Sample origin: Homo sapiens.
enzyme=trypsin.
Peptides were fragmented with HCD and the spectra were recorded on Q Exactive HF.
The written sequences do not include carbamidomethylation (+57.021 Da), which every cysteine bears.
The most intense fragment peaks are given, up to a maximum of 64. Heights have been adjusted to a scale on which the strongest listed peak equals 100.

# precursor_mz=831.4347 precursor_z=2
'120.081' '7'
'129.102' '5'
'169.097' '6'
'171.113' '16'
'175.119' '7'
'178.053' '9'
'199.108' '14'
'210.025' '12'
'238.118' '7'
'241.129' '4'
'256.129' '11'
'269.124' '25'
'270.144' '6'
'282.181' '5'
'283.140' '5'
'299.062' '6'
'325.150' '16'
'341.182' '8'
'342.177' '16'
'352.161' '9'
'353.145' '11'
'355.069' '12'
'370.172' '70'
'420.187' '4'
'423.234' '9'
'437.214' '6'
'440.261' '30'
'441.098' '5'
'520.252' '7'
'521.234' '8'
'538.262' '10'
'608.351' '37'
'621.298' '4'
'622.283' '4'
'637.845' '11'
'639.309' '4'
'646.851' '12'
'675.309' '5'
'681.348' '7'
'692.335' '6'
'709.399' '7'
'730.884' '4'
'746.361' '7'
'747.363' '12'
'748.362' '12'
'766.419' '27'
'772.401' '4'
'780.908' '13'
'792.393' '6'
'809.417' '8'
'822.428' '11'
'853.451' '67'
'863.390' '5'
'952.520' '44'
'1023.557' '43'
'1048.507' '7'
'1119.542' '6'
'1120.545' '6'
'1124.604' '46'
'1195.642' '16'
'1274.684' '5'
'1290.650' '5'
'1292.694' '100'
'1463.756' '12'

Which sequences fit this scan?
1. TPGNPATAVSGTPAPPAR (very high)

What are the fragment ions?
1292.69 (y14), 370.17 (b4), 853.45 (y9), 1124.60 (y12), 952.52 (y10), 1023.56 (y11), 608.35 (y6), 440.26 (y4), 766.42 (y8), 269.12 (PGN internal), 171.11 (a2), 342.18 (a4), 1195.64 (y13), 199.11 (b2), 780.91 (y17++), 1463.76 (y16), 646.85 (y14++), 353.15 (b4-NH3), 256.13 (b3), 822.43 (p-H2O++), 637.85 (y14-H2O++), 538.26 (b6), 352.16 (b4-H2O), 423.23 (y4-NH3), 341.18 (PATA internal), 521.23 (b6-NH3), 809.42 (b9), 520.25 (b6-H2O), 709.40 (y7), 175.12 (y1), 238.12 (b3-H2O), 692.34 (b8-H2O), 270.14 (PAT internal), 792.39 (b9-NH3), 169.10 (PA internal), 437.21 (PGNPA internal), 1274.68 (y14-H2O), 283.14 (NPA internal), 639.31 (b7), 621.30 (b7-H2O), 772.40 (y17-NH3++), 622.28 (b7-NH3)

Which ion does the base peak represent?
It is y14 at m/z 1292.694: the last 14 residues (PATAVSGTPAPPAR), charge 1+.

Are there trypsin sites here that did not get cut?
Zero.

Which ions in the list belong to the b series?
b2, b3, b4, b6, b7 and b9.

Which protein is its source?
Y-box-binding protein 2 (YBX2, Q9Y2T7), residues 65 to 82.